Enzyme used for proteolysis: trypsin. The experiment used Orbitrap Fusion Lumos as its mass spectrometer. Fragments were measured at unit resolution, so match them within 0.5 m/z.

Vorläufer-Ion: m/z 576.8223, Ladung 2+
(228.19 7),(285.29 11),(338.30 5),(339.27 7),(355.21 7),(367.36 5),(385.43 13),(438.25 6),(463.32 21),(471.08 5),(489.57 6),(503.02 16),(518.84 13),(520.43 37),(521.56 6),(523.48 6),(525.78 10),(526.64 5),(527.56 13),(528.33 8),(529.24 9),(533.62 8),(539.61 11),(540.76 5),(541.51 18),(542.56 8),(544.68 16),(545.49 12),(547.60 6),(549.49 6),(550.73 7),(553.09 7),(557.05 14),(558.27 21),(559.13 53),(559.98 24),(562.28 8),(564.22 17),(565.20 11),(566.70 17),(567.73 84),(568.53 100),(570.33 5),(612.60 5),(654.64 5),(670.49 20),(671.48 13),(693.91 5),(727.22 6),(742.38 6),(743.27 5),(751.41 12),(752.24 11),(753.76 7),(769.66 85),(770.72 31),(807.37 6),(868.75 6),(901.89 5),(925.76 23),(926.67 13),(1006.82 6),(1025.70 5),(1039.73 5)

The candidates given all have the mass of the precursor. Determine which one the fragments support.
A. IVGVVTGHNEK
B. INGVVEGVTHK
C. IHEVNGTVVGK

Answer: B

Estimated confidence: very strong, 99%
Fragment ions: {"385.43": "y(3)", "541.51": "y(5)", "670.49": "y(6)", "769.66": "y(7)", "868.75": "y(8)", "925.76": "y(9)", "1039.73": "y(10)", "520.43": "y(10)++", "228.19": "b(2)", "285.29": "b(3)", "612.60": "b(6)", "1006.82": "b(10)", "523.48": "y(5)-H2O", "567.73": "precursor-H2O++", "542.56": "y(5) iso1", "770.72": "y(7) iso1", "926.67": "y(9) iso1"}